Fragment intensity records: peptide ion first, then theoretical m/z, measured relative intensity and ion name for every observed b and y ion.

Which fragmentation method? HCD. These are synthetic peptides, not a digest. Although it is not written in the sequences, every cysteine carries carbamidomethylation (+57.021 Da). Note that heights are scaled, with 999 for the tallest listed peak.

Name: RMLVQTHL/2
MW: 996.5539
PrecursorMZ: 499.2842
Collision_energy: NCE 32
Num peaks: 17
132.102 20 y1
250.654 10 b4++
269.161 549 y2
288.149 20 b2
314.684 70 b5++
365.207 30 b6++
370.208 130 y3
401.233 100 b3
433.737 330 b7++
498.267 30 y4
500.301 340 b4
597.336 20 y5
628.360 539 b5
710.420 20 y6
729.408 999 b6
841.460 30 y7
866.466 60 b7

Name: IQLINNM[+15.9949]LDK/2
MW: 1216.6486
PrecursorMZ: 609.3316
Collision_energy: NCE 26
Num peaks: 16
147.113 20 y1
242.150 689 b2
262.140 40 y2
355.234 250 b3
375.224 20 y3
432.218 10 y7++
468.318 40 b4
488.760 30 y8++
522.259 20 y4
552.790 110 y9++
636.302 60 y5
750.345 310 y6
863.429 400 y7
976.513 999 y8
1071.550 10 b9
1104.572 50 y9

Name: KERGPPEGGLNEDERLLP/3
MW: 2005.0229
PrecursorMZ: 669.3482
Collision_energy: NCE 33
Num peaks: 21
116.071 999 y1
229.155 91 y2
284.664 167 b5++
333.190 61 b6++
397.711 151 b7++
414.246 76 b3
426.222 136 b8++
454.733 303 b9++
511.275 363 b10++
568.296 212 b11++
627.382 333 y5
632.818 76 b12++
742.409 242 y6
794.416 182 b7
832.903 288 b15++
871.452 348 y7
889.445 409 b16++
908.458 348 b9
945.987 424 b17++
985.495 530 y8
1021.543 121 b10

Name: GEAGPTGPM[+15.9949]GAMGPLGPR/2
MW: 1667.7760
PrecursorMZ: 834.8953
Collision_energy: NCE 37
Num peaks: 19
175.119 104 y1
187.071 324 b2
258.108 104 b3
272.172 130 y2
315.130 65 b4
329.193 272 y3
539.330 246 y5
550.273 324 y11++
578.784 52 y12++
596.352 584 y6
677.834 104 y14++
706.345 65 y15++
727.392 765 y7
798.429 285 y8
855.451 999 y9
1002.486 182 y10
1099.539 234 y11
1156.560 246 y12
1257.608 65 y13

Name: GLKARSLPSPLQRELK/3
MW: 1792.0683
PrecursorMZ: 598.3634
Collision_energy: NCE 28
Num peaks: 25
147.113 385 y1
171.113 257 b2
260.197 514 y2
337.203 29 y5++
363.735 157 b7++
412.261 214 b8++
442.272 999 y7++
455.777 485 b9++
504.303 128 b10++
534.314 385 y9++
545.341 100 y4
560.846 114 b11++
673.399 300 y5
702.925 86 b13++
712.423 71 y12++
726.462 357 b7
747.941 371 y13++
767.447 942 b14++
786.483 157 y6
811.989 500 y14++
823.989 442 b15++
883.536 628 y7
910.547 385 b9
970.568 185 y8
1067.621 171 y9

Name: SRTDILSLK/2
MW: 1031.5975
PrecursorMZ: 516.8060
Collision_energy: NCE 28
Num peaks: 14
147.113 979 y1
244.140 40 b2
260.197 460 y2
343.695 40 b6++
347.229 380 y3
387.211 120 b7++
460.215 330 b4
460.313 70 y4
573.299 320 b5
573.397 160 y5
686.383 629 b6
773.415 999 b7
789.472 150 y7
886.499 919 b8

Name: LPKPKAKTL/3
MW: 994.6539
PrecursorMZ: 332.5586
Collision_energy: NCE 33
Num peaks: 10
132.102 80 y1
233.150 130 y2
329.218 150 y6++
361.245 210 y3
393.266 110 y7++
432.282 210 y4
441.792 70 y8++
560.377 150 y5
657.429 999 y6
785.524 80 y7

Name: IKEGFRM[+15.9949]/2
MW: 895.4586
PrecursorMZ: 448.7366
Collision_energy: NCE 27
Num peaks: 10
166.053 10 y1
242.186 220 b2
366.214 10 b6++
371.229 80 b3
392.195 739 y6++
469.223 20 y3
526.244 230 y4
655.287 999 y5
731.420 10 b6
783.382 90 y6

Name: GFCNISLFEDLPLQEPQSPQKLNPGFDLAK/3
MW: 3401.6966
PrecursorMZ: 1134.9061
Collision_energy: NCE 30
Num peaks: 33
147.113 40 y1
205.097 216 b2
218.150 54 y2
331.234 257 y3
365.128 351 b3
446.261 189 y4
479.171 283 b4
592.255 621 b5
650.351 40 y6
664.372 27 y12++
679.287 122 b6
707.888 40 y13++
747.404 932 y7
792.371 95 b7
820.444 405 y15++
861.446 338 y8
884.965 95 y16++
939.439 40 b8
948.994 108 y17++
974.531 162 y9
1005.536 27 y18++
1054.063 999 y19++
1102.625 135 y10
1110.605 310 y20++
1168.118 108 y21++
1232.640 149 y22++
1306.174 203 y23++
1327.737 297 y12
1362.716 81 y24++
1406.232 216 y25++
1414.769 95 y13
1639.880 257 y15
1768.923 40 y16